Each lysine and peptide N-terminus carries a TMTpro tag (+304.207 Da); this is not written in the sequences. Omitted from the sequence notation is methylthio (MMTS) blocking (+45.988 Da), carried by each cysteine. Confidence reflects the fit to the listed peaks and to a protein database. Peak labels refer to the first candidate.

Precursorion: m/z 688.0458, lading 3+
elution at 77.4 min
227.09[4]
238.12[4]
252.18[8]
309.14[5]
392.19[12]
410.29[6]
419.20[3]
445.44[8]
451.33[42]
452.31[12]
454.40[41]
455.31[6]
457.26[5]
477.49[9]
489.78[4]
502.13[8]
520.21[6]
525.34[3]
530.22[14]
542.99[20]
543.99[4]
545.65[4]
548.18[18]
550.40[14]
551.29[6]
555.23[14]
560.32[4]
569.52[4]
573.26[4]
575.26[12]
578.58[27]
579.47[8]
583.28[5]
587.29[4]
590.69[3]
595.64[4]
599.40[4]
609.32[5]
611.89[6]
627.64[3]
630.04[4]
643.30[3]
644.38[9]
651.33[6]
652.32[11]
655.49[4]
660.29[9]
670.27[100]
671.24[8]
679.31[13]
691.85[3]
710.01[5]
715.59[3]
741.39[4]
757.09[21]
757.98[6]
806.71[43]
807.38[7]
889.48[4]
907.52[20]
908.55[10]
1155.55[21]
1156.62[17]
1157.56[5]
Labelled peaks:
451.33	y1
550.40	y2
907.52	y5
454.40	y5 2+
489.78	y6 2+
555.23	y7 2+
477.49	b6 2+
542.99	b7 2+
1155.55	b8
578.58	b8 2+
757.09	b11 2+
806.71	b12 2+
889.48	y5-H2O
452.31	y1 isotope
551.29	y2 isotope
908.55	y5 isotope
1156.62	b8 isotope
Shortlist:
1. TGTLEFMAPEMVK - 0.99
Modified residues: only the fixed ones; Precursor mass error: +1.0 ppm; Explained intensity: 46%; Source protein: Striated muscle preferentially expressed protein kinase (SPEG, Q15772); Location: 3122-3134; Species: Homo sapiens; Measured neutral mass: 2061.116 Da; Order taken from the database: T1-F6, P9-M11

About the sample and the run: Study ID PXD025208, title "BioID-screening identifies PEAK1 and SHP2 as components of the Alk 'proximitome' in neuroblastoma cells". Taxonomy: Homo sapiens. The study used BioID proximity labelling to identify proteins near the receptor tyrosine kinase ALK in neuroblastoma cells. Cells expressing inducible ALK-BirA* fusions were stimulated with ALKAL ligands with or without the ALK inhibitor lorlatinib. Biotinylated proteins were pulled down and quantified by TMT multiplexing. Experimental condition: strain: neuroblastoma cell line expressing inducible ALK-BirA*; material: cells; extract: streptavidin pull-down of biotinylated proteins. Enzymatic digestion was performed using trypsin. The mass spectrometer used was Orbitrap Fusion Lumos, with CID as the fragmentation method. Low-resolution MS/MS; allow 0.5 m/z on fragment masses.